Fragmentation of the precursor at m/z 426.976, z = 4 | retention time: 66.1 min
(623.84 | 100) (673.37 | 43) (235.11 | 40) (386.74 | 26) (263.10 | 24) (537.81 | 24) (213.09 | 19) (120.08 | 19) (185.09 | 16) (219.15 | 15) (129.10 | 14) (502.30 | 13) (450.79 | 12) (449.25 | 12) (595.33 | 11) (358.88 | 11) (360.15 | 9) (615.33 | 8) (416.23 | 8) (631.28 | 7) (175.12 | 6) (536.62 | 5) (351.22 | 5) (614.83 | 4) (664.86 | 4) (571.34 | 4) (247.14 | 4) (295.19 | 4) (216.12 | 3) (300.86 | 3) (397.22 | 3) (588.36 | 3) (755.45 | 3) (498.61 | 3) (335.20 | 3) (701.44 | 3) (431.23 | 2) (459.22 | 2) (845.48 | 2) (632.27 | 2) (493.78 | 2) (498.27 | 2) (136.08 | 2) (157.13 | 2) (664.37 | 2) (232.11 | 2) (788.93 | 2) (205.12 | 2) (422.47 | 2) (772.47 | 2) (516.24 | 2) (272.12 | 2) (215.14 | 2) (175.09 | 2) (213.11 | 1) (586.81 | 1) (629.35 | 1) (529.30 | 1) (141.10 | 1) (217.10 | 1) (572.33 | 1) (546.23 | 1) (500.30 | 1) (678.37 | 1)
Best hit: PDFVGDACKAIASRVR - 99%
Elemental formula: C73H121N23O22S | Cleavages seen: 12 of 15 | Measured neutral mass: 1703.875 Da | Order not fixed by the main ion series: A12-V15
What each peak is: 120.08 [imm(F)] | 175.12 [y1] | 185.09 [a2] | 213.09 [b2] | 219.15 [int(FV-CO)] | 232.11 [int(CK)] | 235.11 [int(DF-CO)] | 247.14 [int(FV)] | 263.10 [int(DF)] | 272.12 [int(VGD)] | 300.86 [y8^3] | 335.20 [y9^3] | 351.22 [y6^2] | 358.88 [y10^3] | 360.15 [b3] | 386.74 [y7^2] | 397.22 [y11^3] | 416.23 [y12^3] | 422.47 [prec-H2O^4] | 431.23 [a4] | 449.25 [y13^3] | 450.79 [y8^2] | 459.22 [b4] | 493.78 [y9-NH3^2] | 500.30 [y4-NH3] | 502.30 [y9^2] | 516.24 [b5] | 529.30 [y10-NH3^2] | 536.62 [y15^3] | 537.81 [y10^2] | 571.34 [y5-NH3] | 586.81 [y11-NH3^2] | 588.36 [y5] | 595.33 [y11^2] | 614.83 [y12-H2O^2] | 615.33 [y12-NH3^2] | 623.84 [y12^2] | 631.28 [b6] | 664.37 [y13-H2O^2] | 664.86 [y13-NH3^2] | 673.37 [y13^2] | 701.44 [y6] | 755.45 [y7-NH3] | 772.47 [y7]

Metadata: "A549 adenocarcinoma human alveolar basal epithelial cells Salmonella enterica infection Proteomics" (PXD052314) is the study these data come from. The study covers Escherichia coli and Homo sapiens. Experimental condition: strain: A549; material: cells. Digestion enzyme: none used. Acquired on Orbitrap Exploris 480 with HCD.